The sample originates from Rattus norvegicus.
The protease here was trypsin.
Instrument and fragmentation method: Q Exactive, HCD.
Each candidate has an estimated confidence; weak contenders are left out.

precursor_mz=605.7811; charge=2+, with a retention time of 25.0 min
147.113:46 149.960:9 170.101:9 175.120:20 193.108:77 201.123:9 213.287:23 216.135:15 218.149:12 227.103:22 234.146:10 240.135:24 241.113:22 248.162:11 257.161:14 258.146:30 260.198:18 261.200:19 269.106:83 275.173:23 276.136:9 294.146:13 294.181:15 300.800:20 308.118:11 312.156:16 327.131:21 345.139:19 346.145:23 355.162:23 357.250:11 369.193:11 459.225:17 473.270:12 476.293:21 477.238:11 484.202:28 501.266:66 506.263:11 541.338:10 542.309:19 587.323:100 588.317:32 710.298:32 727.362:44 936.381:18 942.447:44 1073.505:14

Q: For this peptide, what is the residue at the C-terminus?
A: Lysine, i.e. K.

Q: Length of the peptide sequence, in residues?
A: 10 residues long.

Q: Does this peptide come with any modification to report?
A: None to report.

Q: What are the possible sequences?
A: HMSQPEPEQK (very high)

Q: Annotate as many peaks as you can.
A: 147.113 y1 | 241.113 a2 | 257.161 y2-H2O | 258.146 y2-NH3 | 269.106 b2 | 275.173 y2 | 355.162 QPE internal | 484.202 b4 | 501.266 y4 | 710.298 b6 | 727.362 y6 | 936.381 b8 | 942.447 y8 | 1073.505 y9

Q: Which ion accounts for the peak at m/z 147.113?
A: You are looking at y1 at m/z 147.113, which corresponds to the last residue (K), charge 1+.

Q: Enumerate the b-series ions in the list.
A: b2, b4, b6 and b8.

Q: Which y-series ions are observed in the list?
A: y1, y2, y4, y6, y8 and y9.

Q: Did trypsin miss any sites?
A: Count: 0.